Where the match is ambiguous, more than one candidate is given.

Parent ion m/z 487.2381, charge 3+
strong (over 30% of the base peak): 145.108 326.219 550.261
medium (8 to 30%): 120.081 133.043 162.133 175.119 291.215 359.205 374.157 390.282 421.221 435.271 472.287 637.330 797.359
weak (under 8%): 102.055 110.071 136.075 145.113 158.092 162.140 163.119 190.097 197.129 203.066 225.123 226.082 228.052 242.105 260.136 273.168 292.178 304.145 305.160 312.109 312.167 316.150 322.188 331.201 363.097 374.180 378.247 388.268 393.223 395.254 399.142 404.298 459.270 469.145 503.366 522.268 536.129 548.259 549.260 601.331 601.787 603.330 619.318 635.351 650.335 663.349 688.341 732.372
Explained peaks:
m/z 175.119: y1 +R
m/z 322.188: y2 +F
m/z 435.271: y3 +L
m/z 637.330: y5 +SD
m/z 797.359: y6 +C[Carbamidomethyl]
m/z 292.178: b1 +[iTRAQ4plex]-F
m/z 421.221: b2 +E
m/z 550.261: b3 +E
m/z 663.349: b4 +L
m/z 158.092: y1-NH3
m/z 305.160: y2-NH3
m/z 619.318: y5-H2O
m/z 393.223: a2
m/z 522.268: a3
m/z 635.351: a4
m/z 316.150: internal-SDL
m/z 363.097: internal-C[Carbamidomethyl]SD
m/z 102.055: E immonium
m/z 120.081: F immonium
m/z 133.043: C(cam) immonium
m/z 145.108: intact tag
First choice: [iTRAQ4plex]-FEELC[Carbamidomethyl]SDLFR
Estimated probability: 99%
Alternatives: nothing close
Formula: C62[13C]3H98N15[15N]O20S
Theoretical neutral mass: 1458.6935 Da
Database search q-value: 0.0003

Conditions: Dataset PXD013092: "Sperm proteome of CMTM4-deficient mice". The specimen is from Mus musculus. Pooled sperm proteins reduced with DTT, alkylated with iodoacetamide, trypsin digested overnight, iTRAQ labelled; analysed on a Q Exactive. Experimental condition: material: sperm; itraq mix: Cmtm4 knockout and wild type. Digestion enzyme: trypsin. Data were collected on Q Exactive.